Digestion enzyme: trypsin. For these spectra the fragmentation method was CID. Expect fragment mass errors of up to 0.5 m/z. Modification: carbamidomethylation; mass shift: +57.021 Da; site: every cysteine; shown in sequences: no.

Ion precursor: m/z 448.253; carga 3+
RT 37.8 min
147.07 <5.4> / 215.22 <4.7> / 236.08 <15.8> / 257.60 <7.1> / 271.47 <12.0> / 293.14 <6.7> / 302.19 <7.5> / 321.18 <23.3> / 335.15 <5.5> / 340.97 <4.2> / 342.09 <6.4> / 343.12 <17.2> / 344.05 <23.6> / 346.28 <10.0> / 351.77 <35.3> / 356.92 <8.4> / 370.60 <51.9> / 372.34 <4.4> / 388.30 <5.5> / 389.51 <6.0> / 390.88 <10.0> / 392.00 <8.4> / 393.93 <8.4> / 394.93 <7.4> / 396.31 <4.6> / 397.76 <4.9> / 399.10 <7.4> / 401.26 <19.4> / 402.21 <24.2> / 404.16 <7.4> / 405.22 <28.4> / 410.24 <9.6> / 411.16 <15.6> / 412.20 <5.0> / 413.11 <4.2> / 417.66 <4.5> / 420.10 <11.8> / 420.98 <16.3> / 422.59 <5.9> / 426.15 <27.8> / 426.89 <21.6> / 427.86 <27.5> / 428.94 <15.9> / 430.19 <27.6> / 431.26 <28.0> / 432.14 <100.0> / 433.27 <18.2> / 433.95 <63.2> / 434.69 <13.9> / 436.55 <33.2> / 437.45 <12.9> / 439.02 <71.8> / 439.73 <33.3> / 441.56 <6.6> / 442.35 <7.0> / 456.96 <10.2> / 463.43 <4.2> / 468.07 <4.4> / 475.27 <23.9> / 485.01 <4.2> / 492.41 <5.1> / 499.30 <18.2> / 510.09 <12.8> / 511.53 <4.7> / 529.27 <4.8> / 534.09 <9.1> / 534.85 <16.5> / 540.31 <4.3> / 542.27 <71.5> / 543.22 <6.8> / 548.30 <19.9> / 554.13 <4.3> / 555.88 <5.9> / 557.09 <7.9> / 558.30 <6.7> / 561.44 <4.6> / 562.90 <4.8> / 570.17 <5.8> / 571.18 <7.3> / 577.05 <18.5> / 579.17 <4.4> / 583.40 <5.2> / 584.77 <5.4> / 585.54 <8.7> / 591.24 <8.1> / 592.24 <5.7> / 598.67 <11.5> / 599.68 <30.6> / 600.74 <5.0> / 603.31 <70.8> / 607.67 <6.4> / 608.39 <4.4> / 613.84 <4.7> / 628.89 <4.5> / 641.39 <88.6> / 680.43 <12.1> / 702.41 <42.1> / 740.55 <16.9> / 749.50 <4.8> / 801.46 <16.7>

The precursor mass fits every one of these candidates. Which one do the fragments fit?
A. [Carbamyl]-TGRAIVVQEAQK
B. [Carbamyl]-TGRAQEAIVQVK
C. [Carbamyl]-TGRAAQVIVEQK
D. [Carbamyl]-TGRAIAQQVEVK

The answer is A, [Carbamyl]-TGRAIVVQEAQK. Matched b and y fragment ions: 23 for A, 10 for B, 10 for C and 12 for D.

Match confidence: fairly high
Peak assignments: y_1 (147.07), y_3 (346.28), y_4 (475.27), y_5 (603.31), y_6 (702.41), y_6^2 (351.77), y_7 (801.46), y_11^2 (599.68), b_5 (542.27), b_6 (641.39), b_6^2 (321.18), b_7 (740.55), b_7^2 (370.60), b_8^2 (434.69), b_9^2 (499.30), b_10^2 (534.85), y_7^2 or a_4 (401.26), b_5+i (543.22)